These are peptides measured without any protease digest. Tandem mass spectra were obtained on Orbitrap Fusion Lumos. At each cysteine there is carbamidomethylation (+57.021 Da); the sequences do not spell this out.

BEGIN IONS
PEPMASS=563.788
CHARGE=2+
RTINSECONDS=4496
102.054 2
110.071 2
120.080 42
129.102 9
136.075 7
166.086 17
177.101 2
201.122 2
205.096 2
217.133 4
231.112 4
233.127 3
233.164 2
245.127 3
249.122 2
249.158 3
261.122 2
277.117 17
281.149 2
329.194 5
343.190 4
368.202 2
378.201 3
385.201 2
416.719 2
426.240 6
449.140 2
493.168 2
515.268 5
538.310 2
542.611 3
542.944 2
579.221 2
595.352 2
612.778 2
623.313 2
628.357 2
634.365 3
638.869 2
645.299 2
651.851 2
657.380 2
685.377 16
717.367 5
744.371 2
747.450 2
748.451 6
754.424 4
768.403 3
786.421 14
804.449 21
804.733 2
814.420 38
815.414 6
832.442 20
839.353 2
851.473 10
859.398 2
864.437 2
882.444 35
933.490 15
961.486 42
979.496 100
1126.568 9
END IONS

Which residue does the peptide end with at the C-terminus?
F, that is, phenylalanine.

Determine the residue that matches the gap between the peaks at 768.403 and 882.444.
gap=114.041; residue=asparagine (N); residue mass=114.043

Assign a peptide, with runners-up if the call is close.
FPNRLGFEF
Estimated probability: 0.99

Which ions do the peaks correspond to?
979.496 y8, 961.486 b8, 120.080 Imm-F, 882.444 y7, 804.449 a7, 832.442 b7, 166.086 y1, 277.117 y2-H2O, 685.377 b6, 933.490 a8, 1126.568 precursor, 815.414 b7-NH3, 515.268 b4, 217.133 a2, 343.190 b6++, 768.403 y6, 245.127 b2, 628.357 b5, 864.437 y7-H2O, 538.310 internal PNRLG, 368.202 internal PNR, 205.096 internal GF, 657.380 a6, 177.101 internal GF-CO, 102.054 Imm-E

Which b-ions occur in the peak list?
b2, b4, b5, b6, b7 and b8.

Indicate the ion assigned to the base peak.
m/z 979.496 corresponds to y8, i.e. the last 8 residues (PNRLGFEF), charge 1+.